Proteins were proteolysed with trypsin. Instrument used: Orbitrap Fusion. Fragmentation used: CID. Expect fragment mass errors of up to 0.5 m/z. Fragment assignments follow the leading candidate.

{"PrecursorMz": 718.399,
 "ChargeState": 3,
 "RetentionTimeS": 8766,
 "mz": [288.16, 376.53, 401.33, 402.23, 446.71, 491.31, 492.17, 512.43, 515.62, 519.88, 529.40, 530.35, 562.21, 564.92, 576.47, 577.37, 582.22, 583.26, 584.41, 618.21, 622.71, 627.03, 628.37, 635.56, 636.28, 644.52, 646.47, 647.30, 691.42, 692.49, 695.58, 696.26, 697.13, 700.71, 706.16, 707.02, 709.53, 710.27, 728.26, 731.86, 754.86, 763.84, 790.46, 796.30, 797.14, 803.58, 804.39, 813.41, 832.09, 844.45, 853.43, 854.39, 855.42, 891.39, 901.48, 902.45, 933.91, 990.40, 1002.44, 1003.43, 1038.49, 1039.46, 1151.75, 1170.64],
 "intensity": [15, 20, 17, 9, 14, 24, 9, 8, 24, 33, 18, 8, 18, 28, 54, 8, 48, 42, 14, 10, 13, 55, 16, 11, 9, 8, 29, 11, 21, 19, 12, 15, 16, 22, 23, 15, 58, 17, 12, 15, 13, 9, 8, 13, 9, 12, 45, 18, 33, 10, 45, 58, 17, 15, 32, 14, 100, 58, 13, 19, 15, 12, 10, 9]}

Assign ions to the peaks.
[(288.16, "y2"), (401.33, "y3"), (529.40, "y4"), (628.37, "y5"), (844.45, "y7"), (901.48, "y8"), (1002.44, "y9"), (728.26, "b5"), (891.39, "b6"), (1038.49, "b7"), (519.88, "b7 2+"), (1151.75, "b8"), (576.47, "b8 2+"), (627.03, "b9 2+"), (933.91, "b15 2+"), (990.40, "b16 2+"), (646.47, "b10-H2O 2+"), (530.35, "y4 M+1"), (902.45, "y8 M+1"), (1039.46, "b7 M+1")]

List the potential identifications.
[TMT6plex]-AQADIYFITGESVQLLR
How sure: 99%

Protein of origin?
Endoplasmin (PAPYR_2601, A0ABQ8UPP2), residues 528 to 544.

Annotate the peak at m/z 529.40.
At m/z 529.40 the ion is y4, which denotes the last 4 residues (QLLR), charge 1+.